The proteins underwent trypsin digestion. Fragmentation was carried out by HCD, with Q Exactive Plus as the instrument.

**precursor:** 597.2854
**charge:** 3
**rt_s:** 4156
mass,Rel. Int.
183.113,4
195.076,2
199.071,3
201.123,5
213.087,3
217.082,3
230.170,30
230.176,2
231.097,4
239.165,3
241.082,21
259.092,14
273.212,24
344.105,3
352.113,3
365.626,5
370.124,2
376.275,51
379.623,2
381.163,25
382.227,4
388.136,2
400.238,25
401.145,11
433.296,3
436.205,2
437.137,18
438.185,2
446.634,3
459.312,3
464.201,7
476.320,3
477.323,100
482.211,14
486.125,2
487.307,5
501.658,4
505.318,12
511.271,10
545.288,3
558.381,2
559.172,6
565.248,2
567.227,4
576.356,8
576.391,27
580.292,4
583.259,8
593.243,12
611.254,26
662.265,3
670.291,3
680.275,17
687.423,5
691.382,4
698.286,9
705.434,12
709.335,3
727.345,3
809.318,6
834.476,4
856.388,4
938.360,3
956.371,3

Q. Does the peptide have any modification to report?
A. Yes: a TMT 6/10/11-plex tag on the N-terminus, trioxidation on C1 and a TMT 6/10/11-plex tag on K11.

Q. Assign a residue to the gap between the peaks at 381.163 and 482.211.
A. The two peaks differ by 101.048; this matches threonine (T), residue mass 101.048.

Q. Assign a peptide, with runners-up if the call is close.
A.
- [+229.1629]-C[+47.9847]TESEEEEVTK[+229.1629] (90%)

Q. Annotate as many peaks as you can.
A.
  183.113 int. VT-H2O
  199.071 int. ES-H2O
  201.123 int. VT
  213.087 int. TE-H2O
  217.082 int. ES
  230.170 intact tag
  231.097 int. TE
  239.165 y2^2+
  241.082 int. EE-H2O
  259.092 int. EE
  370.124 int. EEE-H2O
  376.275 y1
  381.163 b1
  388.136 int. EEE
  459.312 y2-H2O
  464.201 b2-H2O
  477.323 y2
  482.211 b2
  558.381 y3-H2O
  576.391 y3
  583.259 a3
  593.243 b3-H2O
  611.254 b3
  670.291 a4
  680.275 b4-H2O
  687.423 y4-H2O
  698.286 b4
  705.434 y4
  809.318 b5-H2O
  834.476 y5
  938.360 b6-H2O
  956.371 b6

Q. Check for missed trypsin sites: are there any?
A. No missed sites.

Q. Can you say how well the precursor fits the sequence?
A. The deviation from the calculated m/z of 597.2853 is +0.2 ppm.

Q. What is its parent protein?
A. Ubiquitin carboxyl-terminal hydrolase 14 (USP14, P54578), residues 257 to 267.